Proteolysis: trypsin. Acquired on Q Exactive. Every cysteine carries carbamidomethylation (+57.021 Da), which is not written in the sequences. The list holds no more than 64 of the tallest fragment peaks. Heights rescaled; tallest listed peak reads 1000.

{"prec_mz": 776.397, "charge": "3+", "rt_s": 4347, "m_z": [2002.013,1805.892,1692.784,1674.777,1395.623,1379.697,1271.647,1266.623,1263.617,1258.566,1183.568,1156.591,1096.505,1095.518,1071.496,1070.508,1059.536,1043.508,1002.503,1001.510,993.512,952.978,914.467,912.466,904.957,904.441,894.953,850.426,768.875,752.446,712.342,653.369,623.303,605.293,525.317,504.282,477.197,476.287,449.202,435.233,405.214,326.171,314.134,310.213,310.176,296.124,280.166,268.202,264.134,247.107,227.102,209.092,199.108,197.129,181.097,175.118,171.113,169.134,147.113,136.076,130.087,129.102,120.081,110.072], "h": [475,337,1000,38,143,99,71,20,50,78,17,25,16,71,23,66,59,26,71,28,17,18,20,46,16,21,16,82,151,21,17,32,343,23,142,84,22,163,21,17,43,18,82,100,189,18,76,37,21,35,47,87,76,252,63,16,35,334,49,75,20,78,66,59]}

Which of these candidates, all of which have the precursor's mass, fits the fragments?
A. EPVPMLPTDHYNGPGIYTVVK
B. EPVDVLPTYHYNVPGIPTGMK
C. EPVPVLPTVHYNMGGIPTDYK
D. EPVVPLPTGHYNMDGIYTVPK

Answer: C
Totals of matched b and y ions: 6 for A, 5 for B, 14 for C and 7 for D.

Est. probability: 99%
Annotation:
m/z 147.113: y1
m/z 310.176: y2
m/z 623.303: y5
m/z 850.426: y8
m/z 1095.518: y10
m/z 1258.566: y11
m/z 1395.623: y12
m/z 1692.784: y15
m/z 1805.892: y16
m/z 952.978: y17(2+)
m/z 2002.013: y18
m/z 1001.510: y18(2+)
m/z 227.102: b2
m/z 326.171: b3
m/z 129.102: y1-H2O
m/z 130.087: y1-NH3
m/z 605.293: y5-H2O
m/z 1674.777: y15-H2O
m/z 209.092: b2-H2O
m/z 405.214: b4-H2O
m/z 504.282: b5-H2O
m/z 199.108: a2
m/z 169.134: PV-CO internal
m/z 171.113: GI internal
m/z 197.129: PV internal
m/z 296.124: PTD-H2O internal
m/z 310.213: PVL internal
m/z 314.134: PTD internal
m/z 435.233: PTVH internal
m/z 477.197: PTDY internal
m/z 712.342: PTVHYN internal
m/z 110.072: immonium H
m/z 136.076: immonium Y